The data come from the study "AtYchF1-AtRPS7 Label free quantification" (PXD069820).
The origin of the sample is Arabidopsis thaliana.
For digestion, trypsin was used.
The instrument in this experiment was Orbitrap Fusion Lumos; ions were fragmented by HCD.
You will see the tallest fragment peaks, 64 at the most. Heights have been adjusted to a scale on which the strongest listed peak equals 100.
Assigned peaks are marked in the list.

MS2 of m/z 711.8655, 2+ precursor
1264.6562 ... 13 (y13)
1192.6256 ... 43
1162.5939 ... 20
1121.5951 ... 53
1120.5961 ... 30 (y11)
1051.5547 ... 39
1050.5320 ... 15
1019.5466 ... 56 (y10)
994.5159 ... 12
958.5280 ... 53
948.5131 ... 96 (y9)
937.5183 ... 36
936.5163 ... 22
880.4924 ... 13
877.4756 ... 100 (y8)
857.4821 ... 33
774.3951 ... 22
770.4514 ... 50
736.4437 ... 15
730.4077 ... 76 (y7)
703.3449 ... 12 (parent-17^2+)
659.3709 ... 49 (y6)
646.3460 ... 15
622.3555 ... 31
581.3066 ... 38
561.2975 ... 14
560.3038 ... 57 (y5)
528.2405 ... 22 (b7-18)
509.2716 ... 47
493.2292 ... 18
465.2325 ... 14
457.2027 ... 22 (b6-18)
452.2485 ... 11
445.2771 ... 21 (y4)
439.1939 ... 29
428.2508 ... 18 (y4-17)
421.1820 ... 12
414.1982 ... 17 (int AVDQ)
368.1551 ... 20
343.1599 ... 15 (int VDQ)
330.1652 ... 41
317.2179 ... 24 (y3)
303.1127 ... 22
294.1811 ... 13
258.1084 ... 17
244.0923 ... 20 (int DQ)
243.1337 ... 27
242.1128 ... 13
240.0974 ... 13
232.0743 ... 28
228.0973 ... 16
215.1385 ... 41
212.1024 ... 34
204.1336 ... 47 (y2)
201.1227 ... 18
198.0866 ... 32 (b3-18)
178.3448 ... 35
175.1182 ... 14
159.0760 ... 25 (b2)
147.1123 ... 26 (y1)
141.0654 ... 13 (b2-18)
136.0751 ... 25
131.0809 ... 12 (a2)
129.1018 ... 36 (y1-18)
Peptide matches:
- GTGSTAAFAVDQIGK, 99%
Modified residues: none | Chemical formula: C61H99N17O22 | Mass error: +1.0 ppm | Explained intensity: 45% | Bond coverage: 12 of 14 | Precursor neutral mass: 1421.716 Da | Termini: one end was not made by the enzyme